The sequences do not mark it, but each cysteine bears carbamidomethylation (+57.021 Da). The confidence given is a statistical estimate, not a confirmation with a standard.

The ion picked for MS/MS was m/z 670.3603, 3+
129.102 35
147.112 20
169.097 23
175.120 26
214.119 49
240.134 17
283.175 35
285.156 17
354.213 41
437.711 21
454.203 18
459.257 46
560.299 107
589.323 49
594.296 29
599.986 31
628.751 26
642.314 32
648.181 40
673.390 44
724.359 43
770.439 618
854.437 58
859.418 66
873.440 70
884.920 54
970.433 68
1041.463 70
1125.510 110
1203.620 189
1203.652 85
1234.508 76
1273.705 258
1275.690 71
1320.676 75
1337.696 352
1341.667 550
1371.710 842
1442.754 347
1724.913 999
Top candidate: AAAAPGKAPAPGGGAAGYRLER
Confidence: high, 90%
Alternative assignments: none close
Mods: none | Theoretical neutral mass: 2008.0603 Da | Precursor error: -0.6 ppm | Matched intensity: 47% | Cleavages seen: 6 of 21 | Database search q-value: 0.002 | Protein's organism: Chlamydomonas reinhardtii | Precursor neutral mass: 2008.059 Da | Order taken from the database: P5-K7, P9-A10, P11-E21
Ions assigned:
ion	m/z
AP internal	169.097
y1	175.120
b3	214.119
AAP internal	240.134
PGK internal	283.175
b4	285.156
APGK internal	354.213
y8-H2O++	459.257
y18-NH3++	854.437
y12	1203.620
y14	1371.710
y15	1442.754
y18	1724.913

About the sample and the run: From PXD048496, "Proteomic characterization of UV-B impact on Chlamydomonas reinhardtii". Biological source: Chlamydomonas reinhardtii. Sample details: material: cells, membrane-enriched pellet; treatment: control (UV-B blocked); time: 16 h; medium: High Salt Medium. The peptides come from proteins digested with trypsin. The mass spectrometer was Q Exactive HF.